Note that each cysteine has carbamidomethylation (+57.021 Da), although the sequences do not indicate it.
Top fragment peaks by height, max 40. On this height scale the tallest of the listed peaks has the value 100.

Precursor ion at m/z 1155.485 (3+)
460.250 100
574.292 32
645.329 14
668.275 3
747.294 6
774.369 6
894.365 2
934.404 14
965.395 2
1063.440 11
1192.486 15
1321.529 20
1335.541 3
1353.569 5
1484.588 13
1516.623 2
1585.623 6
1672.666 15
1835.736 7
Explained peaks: {"y4": 460.25, "y5": 574.29, "y6": 645.33, "y7": 774.37, "y8": 934.40, "y9": 1063.44, "y10": 1192.49, "y11": 1321.53, "y12": 1484.59, "y13": 1585.62, "y14": 1672.67, "y15": 1835.74, "b7": 747.29, "b8": 894.37, "b9": 965.40, "b13": 1353.57, "b14": 1516.62, "b13-18": 1335.54}
Best hit: VDTCAAEFATDTAYLYSTYEEECEANPSTR
Estimated confidence: firm
Calculated monoisotopic mass: 3463.4344 Da | Bond coverage: 17 of 29 | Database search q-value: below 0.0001 | From protein: Carbamoyl phosphate synthase large chain (carB, Q88DU6) | Species: Pseudomonas putida | Neutral mass: 3463.433 Da

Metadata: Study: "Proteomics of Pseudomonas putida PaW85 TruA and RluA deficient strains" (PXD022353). The specimen is from Pseudomonas putida KT2440. Sample details: strain: PaW85 (KT2440 isogenic); material: whole cells; genotype: wild type; medium: M9 glucose + casamino acids; time: mid-log phase. Cleaved with trypsin. Data were collected on LTQ Orbitrap XL.